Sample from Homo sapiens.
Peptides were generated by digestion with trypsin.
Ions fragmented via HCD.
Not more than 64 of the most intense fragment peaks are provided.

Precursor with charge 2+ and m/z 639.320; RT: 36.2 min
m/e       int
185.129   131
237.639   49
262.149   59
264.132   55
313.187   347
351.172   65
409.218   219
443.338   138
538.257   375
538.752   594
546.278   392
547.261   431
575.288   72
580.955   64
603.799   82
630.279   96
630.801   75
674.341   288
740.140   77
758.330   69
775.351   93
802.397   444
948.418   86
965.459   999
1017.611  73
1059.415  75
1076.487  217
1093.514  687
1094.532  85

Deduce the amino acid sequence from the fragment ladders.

Precursor m/z 639.320, charge 2+, neutral mass 1276.625 Da.

y ions read from the C-terminal end; the starting point is water plus a proton (19.018):
y2 262.149: +243.131 = possibly D + K, or R + S
y3 409.218: +147.069 = F
y4 546.278: +137.060 = H
y5 674.341: +128.063 = Q
y6 802.397: +128.056 = Q
y7 965.459: +163.062 = Y
y8 1093.514: +128.055 = Q
Step from the last y ion to MH+: 184.12 = possibly A + L/I

b series, read from the N-terminus, starting from a proton (1.007):
b2 185.129: +184.122 = possibly A + L/I
b3 313.187: +128.058 = Q

Partial sequence: [184.122 Da]QYQQHF[243.131 Da].

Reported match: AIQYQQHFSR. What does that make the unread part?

Gap 184.122 -> AI (184.121)
Gap 243.131 -> SR (243.133)
The peptide's calculated mass is 1276.631 Da.

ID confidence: 0.99
Peak annotations: 965.459 is y7, 1093.514 is y8, 538.752 is y8-NH3(2+), 802.397 is y6, 547.261 is y8(2+), 546.278 is y4, 538.257 is y8-H2O(2+), 313.187 is b3, 674.341 is y5, 409.218 is y3, 1076.487 is y8-NH3, 185.129 is b2, 603.799 is y9(2+), 630.801 is precursor-NH3(2+), 262.149 is y2